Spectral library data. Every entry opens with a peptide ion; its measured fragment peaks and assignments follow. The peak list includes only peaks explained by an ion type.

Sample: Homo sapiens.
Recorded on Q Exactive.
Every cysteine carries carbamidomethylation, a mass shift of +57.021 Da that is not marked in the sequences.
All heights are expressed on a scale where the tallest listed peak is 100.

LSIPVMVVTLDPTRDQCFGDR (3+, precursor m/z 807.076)
169.1330/30 "int PV-CO"
173.1280/9 "a2+"
175.1187/15 "y1+"
183.1120/5 "b2-H2O+"
197.1280/25 "int PV"
201.1228/16 "b2+"
211.1438/2 "int IP"
231.1155/3 "int VM"
296.1951/12 "b3-H2O+"
314.2068/2 "b3+"
328.1670/20 "int PVM"
427.2367/14 "int PVMV"
492.3140/2 "b5-H2O+"
526.3044/5 "int PVMVV"
617.7615/2 "y10-NH3++"
626.2788/56 "y10++"
683.7873/6 "y11++"
702.6700/4 "y18+++"
703.0027/7 "y18+++ 13C"
740.3293/7 "y12++"
782.3231/8 "y6+"
790.8594/22 "y13++"
840.3907/34 "y14++"
889.9247/27 "y15++"
955.4443/57 "y16++"
1004.9839/13 "y17++"
1005.4777/17 "y17++ 13C"
1044.9934/4 "y18-NH3++"
1053.5071/100 "y18++"
1110.0482/5 "y19++"
1153.5680/5 "y20++"
1154.0594/8 "y20++ 13C"
1234.5303/2 "y10-NH3+"
1251.5510/6 "y10+"
Certainty: 0.99

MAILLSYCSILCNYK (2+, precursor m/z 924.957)
129.1017/18 "y1-H2O+"
133.0424/10 "imm. C(cam)"
136.0752/19 "imm. Y"
147.1121/20 "y1+"
175.0889/14 "a2+"
185.1283/12 "int AI"
199.1795/26 "int IL-CO"
203.0842/73 "b2+"
227.1761/22 "int IL"
298.2126/18 "int AIL"
310.1761/9 "y2+"
316.1681/100 "b3+"
401.2590/18 "a4+"
411.2963/9 "int AILL"
424.2156/9 "y3+"
429.2504/35 "b4+"
584.2478/38 "y4+"
697.3344/31 "y5+"
1057.4744/36 "y8+"
1220.5508/33 "y9+"
1307.5709/73 "y10+"
1420.6538/37 "y11+"
1421.6361/25 "y11+ 13C"
1533.7490/18 "y12+"
Certainty: 0.99

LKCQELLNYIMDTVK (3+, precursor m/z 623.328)
129.1020/52 "y1-H2O+"
130.0855/6 "y1-NH3+"
133.0424/7 "imm. C(cam)"
136.0755/58 "imm. Y"
147.1123/16 "y1+"
173.1282/6 "int TV-CO"
199.1801/12 "int LL-CO"
201.1229/9 "int TV"
227.1745/10 "int LL"
228.1338/15 "int LN"
242.1854/9 "b2+"
246.1810/8 "y2+"
249.1593/13 "int YI-CO"
250.1180/16 "int NY-CO"
277.1541/5 "int YI"
278.1134/12 "int NY"
289.0961/12 "int CQ"
330.1132/10 "int MDT-H2O"
330.1617/8 "b5++"
347.2275/28 "y3+"
348.1219/9 "int MDT"
386.7052/8 "b6++"
391.1977/11 "int LNY"
418.1390/18 "int CQE"
462.2559/28 "y4+"
530.2763/6 "b4+"
531.2205/19 "int CQEL"
546.2326/6 "int KCQE"
593.2952/100 "y5+"
642.2938/10 "b5-NH3+"
659.3160/28 "b5+"
706.3790/67 "y6+"
744.4060/6 "a6+"
754.3990/7 "b6-H2O+"
755.3775/11 "b6-NH3+"
772.4014/35 "b6+"
869.4369/38 "y7+"
885.4846/10 "b7+"
966.4603/11 "y8-NH3+"
983.4831/41 "y8+"
999.5270/12 "b8+"
1096.5732/7 "y9+"
Certainty: 0.99

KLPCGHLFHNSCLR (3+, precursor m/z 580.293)
120.0799/3 "imm. F"
167.0921/3 "int GH-CO"
175.1181/11 "y1+"
195.0871/5 "int GH"
224.1756/9 "b2-H2O+"
225.1576/3 "b2-NH3+"
230.0950/5 "int PC-CO"
242.1853/13 "b2+"
258.0901/7 "int PC"
288.2020/3 "y2+"
315.1106/3 "int PCG"
355.1163/3 "int CGH"
393.6866/9 "y6++"
452.1701/10 "int PCGH"
467.2197/3 "y7++"
499.8989/26 "y12+++"
535.2645/6 "y4+"
537.2636/8 "b9-NH3++"
565.2507/12 "int PCGHL"
592.2938/6 "y9++"
620.8033/12 "y10++"
649.3061/21 "y5+"
700.8162/22 "y11++"
712.3234/8 "int PCGHLF"
740.3420/4 "y12-H2O++"
740.8403/6 "y12-H2O++ 13C"
741.3300/11 "y12-H2O++ 13C2"
749.3434/100 "y12++"
786.3661/24 "y6+"
805.8827/7 "y13++"
806.3870/10 "y13++ 13C"
933.4272/19 "y7+"
1046.5090/10 "y8+"
1240.5978/6 "y10+"
Certainty: 0.99